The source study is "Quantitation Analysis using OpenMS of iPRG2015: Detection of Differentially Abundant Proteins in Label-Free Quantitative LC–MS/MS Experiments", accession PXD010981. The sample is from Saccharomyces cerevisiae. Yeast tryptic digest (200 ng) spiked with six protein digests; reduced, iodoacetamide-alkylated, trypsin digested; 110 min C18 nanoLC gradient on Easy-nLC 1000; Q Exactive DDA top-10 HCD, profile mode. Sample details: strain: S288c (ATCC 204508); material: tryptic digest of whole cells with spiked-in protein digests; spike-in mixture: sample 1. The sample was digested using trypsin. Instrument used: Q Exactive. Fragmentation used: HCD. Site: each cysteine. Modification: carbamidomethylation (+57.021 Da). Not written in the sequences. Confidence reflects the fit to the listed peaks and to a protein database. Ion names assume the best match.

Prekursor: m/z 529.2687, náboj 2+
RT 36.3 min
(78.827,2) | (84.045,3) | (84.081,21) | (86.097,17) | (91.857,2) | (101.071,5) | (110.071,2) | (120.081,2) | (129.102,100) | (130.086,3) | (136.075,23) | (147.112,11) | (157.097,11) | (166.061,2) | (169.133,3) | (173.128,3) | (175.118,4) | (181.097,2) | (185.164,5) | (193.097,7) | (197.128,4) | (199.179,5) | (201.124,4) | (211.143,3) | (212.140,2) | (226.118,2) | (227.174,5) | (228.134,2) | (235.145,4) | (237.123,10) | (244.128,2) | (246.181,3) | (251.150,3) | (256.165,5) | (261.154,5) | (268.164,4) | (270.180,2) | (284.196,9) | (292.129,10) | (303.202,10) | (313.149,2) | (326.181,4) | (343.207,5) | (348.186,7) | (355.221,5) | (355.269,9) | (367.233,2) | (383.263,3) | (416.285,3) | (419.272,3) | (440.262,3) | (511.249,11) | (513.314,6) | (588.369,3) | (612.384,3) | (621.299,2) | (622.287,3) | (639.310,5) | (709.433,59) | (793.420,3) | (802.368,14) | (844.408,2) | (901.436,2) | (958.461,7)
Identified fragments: 147.112 is y(1) +K, 261.154 is y(2) +N, 348.186 is y(3) +S, 511.249 is y(4) +Y, 639.310 is y(5) +Q, 802.368 is y(6) +Y, 901.436 is y(7) +V, 958.461 is y(8) +G, 157.097 is b(2) +VG, 256.165 is b(3) +V, 130.086 is y(1)-NH3, 244.128 is y(2)-NH3, 621.299 is y(5)-H2O, 129.102 is a(2), 292.129 is int YQ, 84.045 is immonium Q-NH3, 84.081 is immonium K-NH3, 101.071 is immonium Q, 136.075 is immonium Y
What it could be:
- VGVYQYSNK (0.99)
Mods: none
Chemical formula: C48H72N12O15
Calculated mass: 1056.5240 Da
Share of listed intensity explained: 50%
Cleavages seen: 8 of 8
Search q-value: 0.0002
Neutral mass: 1056.523 Da